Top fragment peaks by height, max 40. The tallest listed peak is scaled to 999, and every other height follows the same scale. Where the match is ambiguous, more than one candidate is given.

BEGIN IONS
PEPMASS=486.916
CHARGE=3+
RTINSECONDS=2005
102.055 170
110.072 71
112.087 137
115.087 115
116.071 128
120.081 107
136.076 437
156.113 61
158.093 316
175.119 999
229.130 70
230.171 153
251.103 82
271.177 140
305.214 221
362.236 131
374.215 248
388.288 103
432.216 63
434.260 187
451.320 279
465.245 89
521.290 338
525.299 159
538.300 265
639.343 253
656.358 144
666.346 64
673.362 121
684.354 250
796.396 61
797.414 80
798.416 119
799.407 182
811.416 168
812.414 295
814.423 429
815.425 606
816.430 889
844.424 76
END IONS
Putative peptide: (tmtpro)-GYNM(ox)GELGAAR
Confidence: 99%
PTMs: a TMTpro tag on the N-terminus and oxidation on M4; Calculated monoisotopic mass: 1457.7258 Da; Explained intensity: 37%; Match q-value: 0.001
Peak labels:
175.119,y1
374.215,y4
673.362,y7
362.236,b1
525.299,b2
639.343,b3
158.093,y1-NH3
229.130,y2-NH3
102.055,imm. E
112.087,imm. R-NH3
136.076,imm. Y
305.214,tag ion

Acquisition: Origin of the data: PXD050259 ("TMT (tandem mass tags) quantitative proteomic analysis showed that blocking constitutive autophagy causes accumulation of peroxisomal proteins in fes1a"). Biological source: Arabidopsis thaliana. Conditions of this sample: material: seedlings; medium: MS solid medium. The enzyme used for digestion was trypsin. Instrument: Q Exactive HF; fragmentation: HCD.